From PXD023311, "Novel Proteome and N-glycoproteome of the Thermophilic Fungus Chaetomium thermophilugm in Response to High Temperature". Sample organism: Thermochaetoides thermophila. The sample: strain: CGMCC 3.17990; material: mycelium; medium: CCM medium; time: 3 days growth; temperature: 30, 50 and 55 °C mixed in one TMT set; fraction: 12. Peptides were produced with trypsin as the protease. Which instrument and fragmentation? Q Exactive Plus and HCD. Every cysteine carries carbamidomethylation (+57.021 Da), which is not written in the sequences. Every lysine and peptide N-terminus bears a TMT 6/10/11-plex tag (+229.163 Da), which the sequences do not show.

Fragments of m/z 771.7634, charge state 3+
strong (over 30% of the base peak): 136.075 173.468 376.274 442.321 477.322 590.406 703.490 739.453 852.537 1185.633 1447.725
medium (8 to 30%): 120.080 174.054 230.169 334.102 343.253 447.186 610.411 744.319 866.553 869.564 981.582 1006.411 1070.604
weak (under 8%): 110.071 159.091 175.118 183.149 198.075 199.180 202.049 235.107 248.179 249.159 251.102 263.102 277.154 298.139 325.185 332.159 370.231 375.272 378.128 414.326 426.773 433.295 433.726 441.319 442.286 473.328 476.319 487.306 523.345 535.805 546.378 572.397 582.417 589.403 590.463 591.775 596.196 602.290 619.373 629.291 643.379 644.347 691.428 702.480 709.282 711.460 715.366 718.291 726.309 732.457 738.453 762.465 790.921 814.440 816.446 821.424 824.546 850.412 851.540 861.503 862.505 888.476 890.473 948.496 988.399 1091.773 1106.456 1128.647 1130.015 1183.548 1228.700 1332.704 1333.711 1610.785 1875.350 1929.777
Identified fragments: imm F 120.08, imm Y 136.08, imm W 159.09, intact tag 230.17, int DF-CO 235.11, int YL-CO 249.16, int DF 263.10, int YL 277.15, int PAE 298.14, int LW(diox) 332.16, int W(diox)D 334.10, b1 343.25, y1 376.27, int DFD 378.13, a2 414.33, b2 442.32, int LW(diox)D 447.19, y2 477.32, y3-H2O 572.40, a4 582.42, y3 590.41, int W(diox)DFD 596.20, b4 610.41, int PAELW(diox) 629.29, y4 703.49, a5 711.46, b5 739.45, int PAELW(diox)D 744.32, a6 824.55, b6 852.54, y5 866.55, y6 981.58, b7 1070.60, y7 1128.65, b8 1185.63, b9 1332.70, b9 M+1 1333.71, b10 1447.73, b11 1610.79
Peptide candidates: {"LVPAELW(diox)DFDYLITK": "probable"}
Monoisotopic mass: 2312.2710 Da | Precursor mass error: -1.1 ppm | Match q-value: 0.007 | Observed mass: 2312.268 Da